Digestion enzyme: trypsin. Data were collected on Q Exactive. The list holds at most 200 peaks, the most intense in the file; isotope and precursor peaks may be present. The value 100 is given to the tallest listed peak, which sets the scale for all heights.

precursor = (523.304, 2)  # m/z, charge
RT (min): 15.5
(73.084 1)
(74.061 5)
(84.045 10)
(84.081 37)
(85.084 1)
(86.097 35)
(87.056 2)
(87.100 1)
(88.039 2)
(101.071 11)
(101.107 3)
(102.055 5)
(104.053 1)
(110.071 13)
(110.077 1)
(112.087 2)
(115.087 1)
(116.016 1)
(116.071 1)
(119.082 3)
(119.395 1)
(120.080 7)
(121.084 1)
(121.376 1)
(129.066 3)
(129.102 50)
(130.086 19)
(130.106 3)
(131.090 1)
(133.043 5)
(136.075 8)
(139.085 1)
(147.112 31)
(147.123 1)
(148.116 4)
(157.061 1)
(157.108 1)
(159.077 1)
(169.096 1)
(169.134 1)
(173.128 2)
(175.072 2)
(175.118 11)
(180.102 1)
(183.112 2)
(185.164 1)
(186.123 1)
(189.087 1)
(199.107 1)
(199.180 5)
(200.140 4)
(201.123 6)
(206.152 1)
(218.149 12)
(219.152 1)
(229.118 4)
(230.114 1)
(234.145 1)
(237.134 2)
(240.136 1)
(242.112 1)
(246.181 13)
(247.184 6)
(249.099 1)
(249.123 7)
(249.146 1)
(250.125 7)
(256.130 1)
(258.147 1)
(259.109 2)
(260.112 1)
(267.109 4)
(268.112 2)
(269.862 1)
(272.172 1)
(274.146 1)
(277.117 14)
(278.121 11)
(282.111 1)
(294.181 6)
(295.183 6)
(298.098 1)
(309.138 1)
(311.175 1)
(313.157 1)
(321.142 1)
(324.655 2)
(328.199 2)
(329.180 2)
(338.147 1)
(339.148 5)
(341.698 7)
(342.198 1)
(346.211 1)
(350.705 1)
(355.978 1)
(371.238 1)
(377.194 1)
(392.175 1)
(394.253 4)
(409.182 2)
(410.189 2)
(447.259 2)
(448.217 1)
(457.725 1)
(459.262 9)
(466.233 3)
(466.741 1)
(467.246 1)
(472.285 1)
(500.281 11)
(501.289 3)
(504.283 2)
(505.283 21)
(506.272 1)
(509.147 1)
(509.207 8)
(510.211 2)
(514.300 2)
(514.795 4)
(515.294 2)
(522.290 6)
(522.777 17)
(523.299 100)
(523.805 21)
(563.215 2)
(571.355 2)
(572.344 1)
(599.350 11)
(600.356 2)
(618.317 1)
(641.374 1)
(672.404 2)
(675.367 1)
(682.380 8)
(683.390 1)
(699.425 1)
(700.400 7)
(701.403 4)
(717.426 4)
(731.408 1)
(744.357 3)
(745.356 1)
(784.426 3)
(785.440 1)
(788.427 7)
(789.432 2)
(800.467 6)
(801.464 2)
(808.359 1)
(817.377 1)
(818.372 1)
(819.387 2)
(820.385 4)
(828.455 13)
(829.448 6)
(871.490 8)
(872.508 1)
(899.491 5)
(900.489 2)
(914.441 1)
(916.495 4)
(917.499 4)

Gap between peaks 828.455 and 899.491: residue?
The gap comes to 71.036. The residue that fits is alanine (A), residue mass 71.037.

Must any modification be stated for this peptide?
No.

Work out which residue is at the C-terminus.
Lysine (K)

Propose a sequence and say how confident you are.
RTIEVTQAK
Conf.: 99%

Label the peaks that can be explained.
- immonium T, 74.06
- immonium E-H2O, 84.05
- immonium K-NH3, 84.08
- immonium K-NH3 M+1, 85.08
- immonium L/I, 86.10
- immonium L/I M+1, 87.10
- immonium Q, 101.07
- immonium K, 101.11
- immonium E, 102.06
- immonium R-NH3, 112.09
- y1-H2O, 129.10
- y1-NH3, 130.09
- y1-H2O M+1, 130.11
- y1-NH3 M+1, 131.09
- y1, 147.11
- y1 M+1, 148.12
- y2-H2O, 200.14
- y2-NH3, 201.12
- y2, 218.15
- y2 M+1, 219.15
- y3-H2O, 328.20
- y3-NH3, 329.18
- b6-H2O++, 341.70
- b6-H2O++ M+1, 342.20
- y3, 346.21
- b6++, 350.71
- b3, 371.24
- y4, 447.26
- a4, 472.29
- b4, 500.28
- p-H2O++, 514.30
- p-NH3++, 514.80
- p-NH3++ M+1, 515.29
- p++, 523.30
- p++ M+1, 523.81
- a5, 571.36
- b5, 599.35
- b5 M+1, 600.36
- a6, 672.40
- y6, 675.37
- b6-H2O, 682.38
- b6-H2O M+1, 683.39
- b6, 700.40
- b6 M+1, 701.40
- b7, 828.46
- y8-H2O, 871.49
- b8, 899.49
- b8 M+1, 900.49